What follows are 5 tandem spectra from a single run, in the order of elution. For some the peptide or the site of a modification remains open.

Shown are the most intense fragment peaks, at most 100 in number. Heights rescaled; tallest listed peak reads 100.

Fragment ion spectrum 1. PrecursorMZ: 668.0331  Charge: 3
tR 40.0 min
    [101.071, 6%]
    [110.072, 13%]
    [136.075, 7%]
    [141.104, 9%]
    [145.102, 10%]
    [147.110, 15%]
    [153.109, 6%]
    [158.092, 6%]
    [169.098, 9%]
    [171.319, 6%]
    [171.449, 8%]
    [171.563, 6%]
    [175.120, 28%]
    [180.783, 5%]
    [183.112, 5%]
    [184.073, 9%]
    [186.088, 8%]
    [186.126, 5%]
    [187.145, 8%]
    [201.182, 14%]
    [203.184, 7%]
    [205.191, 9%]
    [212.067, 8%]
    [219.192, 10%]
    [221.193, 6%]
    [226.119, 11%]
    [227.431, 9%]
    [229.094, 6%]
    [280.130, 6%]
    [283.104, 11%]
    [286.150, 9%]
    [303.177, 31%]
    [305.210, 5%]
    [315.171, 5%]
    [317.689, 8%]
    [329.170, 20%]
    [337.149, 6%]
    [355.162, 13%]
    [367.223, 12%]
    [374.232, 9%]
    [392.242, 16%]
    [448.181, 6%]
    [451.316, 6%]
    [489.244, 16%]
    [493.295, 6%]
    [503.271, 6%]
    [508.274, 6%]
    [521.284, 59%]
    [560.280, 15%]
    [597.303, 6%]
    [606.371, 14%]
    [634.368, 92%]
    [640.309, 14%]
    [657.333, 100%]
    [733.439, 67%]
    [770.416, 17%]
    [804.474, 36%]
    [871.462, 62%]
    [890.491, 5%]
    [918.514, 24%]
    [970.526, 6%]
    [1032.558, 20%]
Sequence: [iTRAQ8plex]-SELVANNVTLPAGEQR 0.99
Fragment ions: imm Q 101.07; int PA-CO 141.10; y1-NH3 158.09; int PA 169.10; y1 175.12; int AN 186.09; int PAG 226.12; int NN 229.09; y2-NH3 286.15; y2 303.18; tag ion 305.21; y6 2+ 329.17; int PAGE 355.16; b1 392.24; y4 489.24; a2 493.30; b2-H2O 503.27; b2 521.28; y5 560.28; a3 606.37; b3 634.37; y6-NH3 640.31; y6 657.33; b4 733.44; y7 770.42; b5 804.47; y8 871.46; b6 918.51; y9 970.53; b7 1032.56

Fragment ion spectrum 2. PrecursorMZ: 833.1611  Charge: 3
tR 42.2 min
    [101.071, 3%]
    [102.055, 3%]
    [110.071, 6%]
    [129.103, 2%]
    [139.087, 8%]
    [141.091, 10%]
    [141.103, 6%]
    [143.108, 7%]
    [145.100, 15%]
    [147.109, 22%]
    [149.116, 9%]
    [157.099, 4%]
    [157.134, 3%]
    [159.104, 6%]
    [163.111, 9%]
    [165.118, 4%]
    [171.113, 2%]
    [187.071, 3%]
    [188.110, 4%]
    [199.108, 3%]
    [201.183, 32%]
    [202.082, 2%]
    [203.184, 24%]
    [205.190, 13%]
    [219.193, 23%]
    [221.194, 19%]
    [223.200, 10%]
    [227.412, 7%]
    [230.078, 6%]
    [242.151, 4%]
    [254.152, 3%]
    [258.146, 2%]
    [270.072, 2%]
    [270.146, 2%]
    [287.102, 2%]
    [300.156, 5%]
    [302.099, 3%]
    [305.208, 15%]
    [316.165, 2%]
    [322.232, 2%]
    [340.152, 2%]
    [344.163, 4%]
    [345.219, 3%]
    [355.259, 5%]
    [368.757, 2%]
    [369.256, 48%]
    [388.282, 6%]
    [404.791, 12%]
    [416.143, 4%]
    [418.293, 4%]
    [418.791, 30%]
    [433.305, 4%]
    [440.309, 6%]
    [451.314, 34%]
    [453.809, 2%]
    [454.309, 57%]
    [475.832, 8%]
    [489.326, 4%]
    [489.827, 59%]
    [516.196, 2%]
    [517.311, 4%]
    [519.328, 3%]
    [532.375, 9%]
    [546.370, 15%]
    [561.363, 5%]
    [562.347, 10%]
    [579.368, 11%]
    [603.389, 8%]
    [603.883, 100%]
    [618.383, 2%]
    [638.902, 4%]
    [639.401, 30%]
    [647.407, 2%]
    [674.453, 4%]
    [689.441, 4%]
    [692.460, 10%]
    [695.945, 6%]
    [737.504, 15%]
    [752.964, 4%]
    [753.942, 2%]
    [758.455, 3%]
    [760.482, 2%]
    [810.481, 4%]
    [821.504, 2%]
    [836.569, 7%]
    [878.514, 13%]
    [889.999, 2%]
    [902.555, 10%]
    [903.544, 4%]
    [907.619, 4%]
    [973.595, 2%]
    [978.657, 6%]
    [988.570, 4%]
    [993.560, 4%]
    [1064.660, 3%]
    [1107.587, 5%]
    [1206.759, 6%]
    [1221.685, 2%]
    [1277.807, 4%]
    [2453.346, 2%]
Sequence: [iTRAQ8plex]-K[iTRAQ8plex]VAAIDALNDGELQK[iTRAQ8plex] 0.99
Fragment ions: imm Q 101.07; imm E 102.06; int VA 171.11; int DA 187.07; int ND-CO 202.08; int ND 230.08; int LQ 242.15; int DGE 302.10; tag ion 305.21; b1 2+ 369.26; b2 2+ 418.79; y1-H2O 433.31; y1 451.31; b3 2+ 454.31; b4 2+ 489.83; b5 2+ 546.37; y2-H2O 561.36; y2-NH3 562.35; y2 579.37; b6 2+ 603.88; b7 2+ 639.40; y3 692.46; b8 2+ 695.95; b1 737.50; b9 2+ 752.96; b10 2+ 810.48; y4 821.50; b2 836.57; y5 878.51; b3 907.62; b4 978.66; y6 993.56; y7 1107.59; b6 1206.76; b7 1277.81

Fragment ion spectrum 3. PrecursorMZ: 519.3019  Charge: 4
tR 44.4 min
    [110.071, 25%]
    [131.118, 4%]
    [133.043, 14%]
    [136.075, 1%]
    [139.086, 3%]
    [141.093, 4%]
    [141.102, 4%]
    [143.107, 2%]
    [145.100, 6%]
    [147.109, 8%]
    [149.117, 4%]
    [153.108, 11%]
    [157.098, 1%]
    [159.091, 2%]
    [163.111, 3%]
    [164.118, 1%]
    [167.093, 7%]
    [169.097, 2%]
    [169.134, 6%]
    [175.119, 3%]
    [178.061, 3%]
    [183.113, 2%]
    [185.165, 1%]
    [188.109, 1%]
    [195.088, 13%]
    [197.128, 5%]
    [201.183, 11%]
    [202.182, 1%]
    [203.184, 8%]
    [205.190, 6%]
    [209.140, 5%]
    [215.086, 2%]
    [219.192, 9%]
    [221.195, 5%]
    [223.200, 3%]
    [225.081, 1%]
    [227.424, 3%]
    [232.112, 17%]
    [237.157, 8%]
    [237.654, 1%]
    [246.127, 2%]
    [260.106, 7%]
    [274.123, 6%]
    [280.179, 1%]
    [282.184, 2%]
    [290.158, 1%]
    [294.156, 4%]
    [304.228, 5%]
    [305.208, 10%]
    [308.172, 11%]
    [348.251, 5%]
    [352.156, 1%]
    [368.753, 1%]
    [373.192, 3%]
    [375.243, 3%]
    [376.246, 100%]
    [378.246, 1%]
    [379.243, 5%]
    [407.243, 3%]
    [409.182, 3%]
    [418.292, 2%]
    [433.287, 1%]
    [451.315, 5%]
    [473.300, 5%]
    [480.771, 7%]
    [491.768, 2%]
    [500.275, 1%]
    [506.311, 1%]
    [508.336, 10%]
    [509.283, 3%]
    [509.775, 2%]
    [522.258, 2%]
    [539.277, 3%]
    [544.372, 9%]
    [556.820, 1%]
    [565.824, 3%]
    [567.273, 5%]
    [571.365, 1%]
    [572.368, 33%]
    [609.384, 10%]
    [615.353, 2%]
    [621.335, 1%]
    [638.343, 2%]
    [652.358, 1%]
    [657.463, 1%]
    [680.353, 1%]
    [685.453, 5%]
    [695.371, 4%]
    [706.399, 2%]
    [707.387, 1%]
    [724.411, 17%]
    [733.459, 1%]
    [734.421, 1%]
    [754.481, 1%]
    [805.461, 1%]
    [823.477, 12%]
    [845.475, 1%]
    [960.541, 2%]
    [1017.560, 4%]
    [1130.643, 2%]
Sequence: [iTRAQ8plex]-APVIC[Carbamidomethyl]VLGHVDTGK[iTRAQ8plex] 0.99
Fragment ions: imm H 110.07; imm C(cam) 133.04; int GH-CO 167.09; int PV-CO 169.13; int GH 195.09; int PV 197.13; int C[Carbamidomethyl]V-CO 232.11; int IC[Carbamidomethyl]-CO 246.13; int C[Carbamidomethyl]V 260.11; int IC[Carbamidomethyl] 274.12; int GHV 294.16; tag ion 305.21; int LGH 308.17; a1 348.25; int HVD 352.16; b1 376.25; int GHVD 409.18; y1 451.32; b2 473.30; y6 2+ 480.77; y7-H2O 2+ 500.28; y2 508.34; y7 2+ 509.28; a3 544.37; y8-H2O 2+ 556.82; y8 2+ 565.82; b3 572.37; y3 609.38; y9 2+ 615.35; b4 685.45; y10 2+ 695.37; y4-H2O 706.40; y4-NH3 707.39; y4 724.41; y5-H2O 805.46; y5 823.48; b5 845.48; y6 960.54; y7 1017.56; y8 1130.64

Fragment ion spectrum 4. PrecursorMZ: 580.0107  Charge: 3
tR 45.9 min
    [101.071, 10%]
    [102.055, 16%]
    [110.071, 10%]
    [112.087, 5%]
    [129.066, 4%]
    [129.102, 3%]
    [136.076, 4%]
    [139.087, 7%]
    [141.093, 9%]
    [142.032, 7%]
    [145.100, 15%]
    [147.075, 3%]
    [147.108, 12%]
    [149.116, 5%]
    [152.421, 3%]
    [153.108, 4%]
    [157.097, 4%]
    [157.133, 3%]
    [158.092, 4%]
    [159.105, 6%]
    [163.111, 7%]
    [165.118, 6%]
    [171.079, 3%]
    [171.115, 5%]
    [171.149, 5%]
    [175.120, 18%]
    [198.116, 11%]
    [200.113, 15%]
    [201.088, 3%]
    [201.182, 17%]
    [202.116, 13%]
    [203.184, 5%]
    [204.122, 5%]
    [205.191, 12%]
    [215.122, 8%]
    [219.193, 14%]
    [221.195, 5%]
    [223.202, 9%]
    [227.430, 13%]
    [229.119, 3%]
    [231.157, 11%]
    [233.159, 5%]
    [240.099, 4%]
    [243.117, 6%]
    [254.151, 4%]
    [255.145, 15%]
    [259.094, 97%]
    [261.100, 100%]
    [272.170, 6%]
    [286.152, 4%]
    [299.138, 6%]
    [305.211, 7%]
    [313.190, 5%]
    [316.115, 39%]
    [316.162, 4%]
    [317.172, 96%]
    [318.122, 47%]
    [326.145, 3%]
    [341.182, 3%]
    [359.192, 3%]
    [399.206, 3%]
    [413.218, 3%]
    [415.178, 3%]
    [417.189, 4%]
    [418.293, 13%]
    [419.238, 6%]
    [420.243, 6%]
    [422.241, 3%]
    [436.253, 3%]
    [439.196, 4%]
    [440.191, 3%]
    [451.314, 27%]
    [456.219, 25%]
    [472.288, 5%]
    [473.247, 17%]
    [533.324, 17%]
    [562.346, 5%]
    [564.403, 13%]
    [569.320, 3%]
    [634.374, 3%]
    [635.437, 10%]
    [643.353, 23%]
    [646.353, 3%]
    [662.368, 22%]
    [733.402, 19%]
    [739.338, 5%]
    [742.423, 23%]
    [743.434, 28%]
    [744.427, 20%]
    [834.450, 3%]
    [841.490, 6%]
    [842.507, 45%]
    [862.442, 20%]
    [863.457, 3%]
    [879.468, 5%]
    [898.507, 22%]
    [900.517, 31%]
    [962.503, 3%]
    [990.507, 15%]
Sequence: [iTRAQ8plex]-LDEAEQIALK[iTRAQ8plex] 0.45; else [iTRAQ8plex]-LDEAEQLALK[iTRAQ8plex] 0.45
The I/L forms fit the peaks equally well.
Fragment ions (first sequence): imm Q 101.07; imm E 102.06; tag ion 305.21; b1 418.29; y1 451.31; b2 533.32; y2 564.40; a3 634.37; y3 635.44; b3 662.37; b4 733.40; a5 834.45; b5 862.44; a6 962.50; b6 990.51

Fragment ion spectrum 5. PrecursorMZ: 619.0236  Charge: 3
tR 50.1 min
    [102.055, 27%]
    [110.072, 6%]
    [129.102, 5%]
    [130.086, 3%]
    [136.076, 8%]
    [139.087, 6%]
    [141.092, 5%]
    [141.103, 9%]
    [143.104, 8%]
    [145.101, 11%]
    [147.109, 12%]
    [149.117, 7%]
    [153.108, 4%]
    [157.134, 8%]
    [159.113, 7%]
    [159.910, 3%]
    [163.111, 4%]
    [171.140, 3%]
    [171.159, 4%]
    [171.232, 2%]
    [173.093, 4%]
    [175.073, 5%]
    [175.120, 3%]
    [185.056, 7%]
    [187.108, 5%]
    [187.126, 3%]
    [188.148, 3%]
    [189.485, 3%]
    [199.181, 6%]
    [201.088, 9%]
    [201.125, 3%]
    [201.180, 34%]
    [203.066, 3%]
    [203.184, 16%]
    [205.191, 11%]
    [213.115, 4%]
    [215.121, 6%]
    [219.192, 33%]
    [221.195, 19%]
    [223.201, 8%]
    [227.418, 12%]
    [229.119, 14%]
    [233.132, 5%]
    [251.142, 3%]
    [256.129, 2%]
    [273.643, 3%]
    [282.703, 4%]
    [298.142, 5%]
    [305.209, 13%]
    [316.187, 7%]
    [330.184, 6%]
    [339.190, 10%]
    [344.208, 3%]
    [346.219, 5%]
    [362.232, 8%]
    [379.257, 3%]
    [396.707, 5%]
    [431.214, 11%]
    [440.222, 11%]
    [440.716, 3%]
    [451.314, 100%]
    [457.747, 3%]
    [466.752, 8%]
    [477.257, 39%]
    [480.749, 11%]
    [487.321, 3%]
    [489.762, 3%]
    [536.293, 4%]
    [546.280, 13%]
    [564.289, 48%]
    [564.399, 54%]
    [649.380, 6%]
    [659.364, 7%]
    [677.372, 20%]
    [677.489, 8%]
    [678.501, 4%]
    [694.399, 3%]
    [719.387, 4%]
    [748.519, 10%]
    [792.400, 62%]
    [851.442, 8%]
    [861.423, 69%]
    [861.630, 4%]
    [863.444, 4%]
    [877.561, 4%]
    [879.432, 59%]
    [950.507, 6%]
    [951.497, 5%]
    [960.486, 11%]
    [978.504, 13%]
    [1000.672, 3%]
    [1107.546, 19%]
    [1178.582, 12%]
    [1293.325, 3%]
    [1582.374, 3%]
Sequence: [iTRAQ8plex]-GDSLDSVEALIK[iTRAQ8plex] 0.50; else [iTRAQ8plex]-GDSLDSVEALLK[iTRAQ8plex] 0.50
The I/L forms fit the peaks equally well.
Fragment ions (first sequence): imm E 102.06; int SV-CO 159.11; int DS-H2O 185.06; int SV 187.11; int DS 203.07; int LD 229.12; y2 2+ 282.70; tag ion 305.21; b1 362.23; y1 451.31; b2 477.26; a3 536.29; b3-H2O 546.28; b3 564.29; y2 564.40; a4 649.38; b4-H2O 659.36; b4 677.37; y3 677.49; y4 748.52; b5 792.40; a6 851.44; b6-H2O 861.42; y5 877.56; b6 879.43; a7 950.51; b7-H2O 960.49; b7 978.50; b8 1107.55; b9 1178.58

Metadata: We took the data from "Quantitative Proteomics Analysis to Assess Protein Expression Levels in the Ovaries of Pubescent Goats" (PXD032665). Organism: Capra hircus. Recorded for this sample: strain: Anhui white goat; material: ovary; itraq mix: prepubertal and pubertal ovaries. The digesting enzyme was trypsin. Run on Q Exactive HF.